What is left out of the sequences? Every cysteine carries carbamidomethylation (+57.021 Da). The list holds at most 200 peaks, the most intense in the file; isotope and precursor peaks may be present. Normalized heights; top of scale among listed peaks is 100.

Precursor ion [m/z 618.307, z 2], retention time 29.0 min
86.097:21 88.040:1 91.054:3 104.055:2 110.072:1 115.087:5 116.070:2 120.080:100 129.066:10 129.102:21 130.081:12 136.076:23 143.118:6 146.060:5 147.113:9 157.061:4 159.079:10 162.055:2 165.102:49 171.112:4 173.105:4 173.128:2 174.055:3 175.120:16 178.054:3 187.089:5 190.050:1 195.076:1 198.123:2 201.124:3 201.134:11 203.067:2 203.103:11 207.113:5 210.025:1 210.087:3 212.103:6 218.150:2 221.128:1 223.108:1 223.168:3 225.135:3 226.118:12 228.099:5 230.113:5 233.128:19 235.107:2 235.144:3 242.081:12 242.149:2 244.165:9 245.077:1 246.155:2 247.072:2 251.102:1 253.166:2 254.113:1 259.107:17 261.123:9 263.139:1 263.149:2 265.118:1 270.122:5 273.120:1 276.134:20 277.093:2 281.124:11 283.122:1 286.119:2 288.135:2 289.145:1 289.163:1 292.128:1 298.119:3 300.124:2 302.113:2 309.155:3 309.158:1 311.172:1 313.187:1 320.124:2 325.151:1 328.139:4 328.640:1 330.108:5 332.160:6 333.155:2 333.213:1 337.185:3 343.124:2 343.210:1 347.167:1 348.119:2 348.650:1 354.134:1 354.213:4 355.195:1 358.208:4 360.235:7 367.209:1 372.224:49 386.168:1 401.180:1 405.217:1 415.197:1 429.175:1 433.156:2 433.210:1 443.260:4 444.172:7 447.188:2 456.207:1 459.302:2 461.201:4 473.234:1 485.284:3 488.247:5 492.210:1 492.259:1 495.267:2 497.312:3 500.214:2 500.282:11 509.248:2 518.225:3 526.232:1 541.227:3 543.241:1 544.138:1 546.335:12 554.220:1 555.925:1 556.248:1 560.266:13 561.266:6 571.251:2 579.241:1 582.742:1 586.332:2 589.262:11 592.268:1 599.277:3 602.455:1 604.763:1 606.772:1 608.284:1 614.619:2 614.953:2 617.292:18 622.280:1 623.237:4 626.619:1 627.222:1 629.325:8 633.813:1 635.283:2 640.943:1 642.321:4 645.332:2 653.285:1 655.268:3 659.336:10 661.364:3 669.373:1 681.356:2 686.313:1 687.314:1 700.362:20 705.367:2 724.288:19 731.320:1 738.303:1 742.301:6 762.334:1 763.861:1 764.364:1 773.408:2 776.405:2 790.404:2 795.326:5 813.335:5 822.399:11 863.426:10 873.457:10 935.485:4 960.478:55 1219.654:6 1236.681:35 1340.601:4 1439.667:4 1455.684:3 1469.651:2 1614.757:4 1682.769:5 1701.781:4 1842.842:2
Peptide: FQPYAEGAPQK
Chance of being right: 0.99
Other contenders: none found
Theoretical neutral mass: 1234.5982 Da; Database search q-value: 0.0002; Neutral mass: 1234.599 Da; Order not fixed by the main ion series: F1-Q2, P9-Q10
Labelled peaks: imm F at 120.080; y9 at 960.478; y3 at 372.224; imm Y at 136.076; y1-H2O at 129.102; y7 at 700.362; b2 at 276.134; b2-NH3 at 259.107; int GAP at 226.118; y5 at 500.282; int PYAEGA at 589.262; y8 at 863.426; y1 at 147.113; y6 at 629.325; int PYA at 332.160; int PYAE at 461.201; y3-H2O at 354.213; y4 at 443.260; int PYAEG at 518.225; y3-NH3 at 355.195

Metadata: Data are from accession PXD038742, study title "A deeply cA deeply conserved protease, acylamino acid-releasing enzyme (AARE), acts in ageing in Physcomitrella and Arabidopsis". Proteolysis: trypsin. Instrument of acquisition: Q Exactive.